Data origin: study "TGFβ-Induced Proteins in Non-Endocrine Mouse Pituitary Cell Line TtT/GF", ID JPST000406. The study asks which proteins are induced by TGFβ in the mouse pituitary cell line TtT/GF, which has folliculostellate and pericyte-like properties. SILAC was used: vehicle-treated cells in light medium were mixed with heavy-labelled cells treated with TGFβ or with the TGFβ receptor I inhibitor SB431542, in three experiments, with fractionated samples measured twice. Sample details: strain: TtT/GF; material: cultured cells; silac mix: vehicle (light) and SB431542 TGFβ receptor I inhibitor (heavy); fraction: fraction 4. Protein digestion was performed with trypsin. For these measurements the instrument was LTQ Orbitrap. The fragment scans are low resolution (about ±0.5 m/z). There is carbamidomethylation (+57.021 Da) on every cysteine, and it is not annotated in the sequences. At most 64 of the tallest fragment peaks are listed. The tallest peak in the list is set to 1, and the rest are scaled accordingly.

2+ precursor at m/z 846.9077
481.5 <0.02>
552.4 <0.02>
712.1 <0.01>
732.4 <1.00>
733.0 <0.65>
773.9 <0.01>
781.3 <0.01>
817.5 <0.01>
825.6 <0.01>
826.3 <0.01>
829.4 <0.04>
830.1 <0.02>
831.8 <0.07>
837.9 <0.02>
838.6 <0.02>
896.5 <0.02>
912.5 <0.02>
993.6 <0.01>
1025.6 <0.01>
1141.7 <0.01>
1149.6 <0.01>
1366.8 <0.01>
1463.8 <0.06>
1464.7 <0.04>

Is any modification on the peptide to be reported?
Yes, it carries a heavy SILAC label on R14.

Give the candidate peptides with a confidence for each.
TQPPEDISCIAWNR(+6)
Conf.: 99%

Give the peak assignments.
y4 552.4, y12 1463.8, y12^2 732.4, b10 1141.7, prec-18^2 837.9, y12 isotope 1464.7

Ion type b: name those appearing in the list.
b10.